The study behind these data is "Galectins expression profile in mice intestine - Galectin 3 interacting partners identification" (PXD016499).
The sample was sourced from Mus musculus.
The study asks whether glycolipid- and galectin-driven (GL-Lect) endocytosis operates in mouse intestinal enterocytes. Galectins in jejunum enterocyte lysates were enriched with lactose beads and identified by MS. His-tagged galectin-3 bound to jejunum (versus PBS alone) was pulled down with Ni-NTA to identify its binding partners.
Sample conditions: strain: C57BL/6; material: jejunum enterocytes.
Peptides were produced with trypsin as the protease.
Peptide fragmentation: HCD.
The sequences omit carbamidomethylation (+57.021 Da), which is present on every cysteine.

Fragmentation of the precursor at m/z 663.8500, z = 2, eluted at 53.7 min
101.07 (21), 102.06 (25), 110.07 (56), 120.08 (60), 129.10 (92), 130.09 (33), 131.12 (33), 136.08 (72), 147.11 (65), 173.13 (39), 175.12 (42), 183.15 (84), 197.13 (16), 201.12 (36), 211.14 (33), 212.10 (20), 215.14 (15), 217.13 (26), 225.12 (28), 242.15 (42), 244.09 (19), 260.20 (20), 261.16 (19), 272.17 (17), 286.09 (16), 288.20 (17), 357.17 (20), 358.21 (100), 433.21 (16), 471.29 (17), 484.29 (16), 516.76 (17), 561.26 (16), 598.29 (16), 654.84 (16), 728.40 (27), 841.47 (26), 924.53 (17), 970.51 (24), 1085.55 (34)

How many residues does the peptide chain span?
Length: 12 residues.

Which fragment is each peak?
| m/z | ion |
|---|---|
| 147.11 | y1 +K |
| 261.16 | y2 +N |
| 358.21 | y3 +P |
| 471.29 | y4 +L |
| 728.40 | y7 +DAA |
| 841.47 | y8 +I |
| 970.51 | y9 +E |
| 1085.55 | y10 +D |
| 242.15 | b2 +LQ |
| 357.17 | b3 +D |
| 129.10 | y1-18 |
| 130.09 | y1-17 |
| 598.29 | y11-18(2+) |
| 225.12 | b2-17 |
| 654.84 | parent-18(2+) |
| 101.07 | imm. Q |
| 102.06 | imm. E |

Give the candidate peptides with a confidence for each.
LQDEIDAALPNK
Probability correct: 0.99
Also possible: none

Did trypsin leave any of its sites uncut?
The peptide contains none.

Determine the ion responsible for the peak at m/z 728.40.
Peak m/z 728.40 -> y7: the last 7 residues (DAALPNK), charge 1+.

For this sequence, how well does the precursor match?
The error is +2.1 ppm relative to the theoretical m/z of 663.8486.

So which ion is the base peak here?
For m/z 358.21, the assignment is y3: the last 3 residues (PNK), charge 1+.